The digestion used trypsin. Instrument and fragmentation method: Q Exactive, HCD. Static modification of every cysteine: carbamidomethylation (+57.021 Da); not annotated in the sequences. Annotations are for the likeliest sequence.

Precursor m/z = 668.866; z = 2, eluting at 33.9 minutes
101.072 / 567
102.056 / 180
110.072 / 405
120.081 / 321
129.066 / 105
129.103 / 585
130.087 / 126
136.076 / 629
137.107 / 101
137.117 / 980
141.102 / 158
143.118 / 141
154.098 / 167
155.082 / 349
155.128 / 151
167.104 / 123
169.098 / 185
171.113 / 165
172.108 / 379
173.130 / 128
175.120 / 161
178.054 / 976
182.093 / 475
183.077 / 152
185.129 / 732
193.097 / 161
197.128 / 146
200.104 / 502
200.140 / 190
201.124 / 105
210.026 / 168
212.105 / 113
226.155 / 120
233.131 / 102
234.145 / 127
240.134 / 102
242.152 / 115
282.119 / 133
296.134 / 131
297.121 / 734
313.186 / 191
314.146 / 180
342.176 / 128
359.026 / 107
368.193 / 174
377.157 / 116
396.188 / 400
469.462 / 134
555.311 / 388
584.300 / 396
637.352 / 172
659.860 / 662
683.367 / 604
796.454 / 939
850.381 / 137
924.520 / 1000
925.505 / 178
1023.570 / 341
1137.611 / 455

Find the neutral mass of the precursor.
1335.717 Da. Working: subtract the proton mass 1.00728 from the m/z, then multiply by 2.

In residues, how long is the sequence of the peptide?
11 amino acid residues.

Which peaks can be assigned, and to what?
y7 at 924.52; y6 at 796.45; b3-17 at 297.12; y1 at 185.13; p-18^2+ at 659.86; y5 at 683.37; a1 at 101.07; b2 at 200.10; b2-18 at 182.09; y9 at 1137.61; b4-17 at 396.19; y4 at 555.31; a2 at 172.11; y8 at 1023.57; y2 at 313.19; b3 at 314.15; imm(E) at 102.06; b2-17 at 183.08; b3-18 at 296.13; int. NVQ at 342.18; int. QI at 242.15

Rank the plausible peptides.
QANVQIQEIQR[+10.0083] (secure)

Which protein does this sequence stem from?
LINE-1 retrotransposable element ORF1 protein (L1RE1, Q9UN81, Homo sapiens), residues 192 to 202.

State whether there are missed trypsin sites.
No missed sites.

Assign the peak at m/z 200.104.
The signal at m/z 200.104 corresponds to b2, namely the first 2 residues (QA), charge 1+.

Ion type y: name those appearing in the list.
y1, y2, y4, y5, y6, y7, y8 and y9.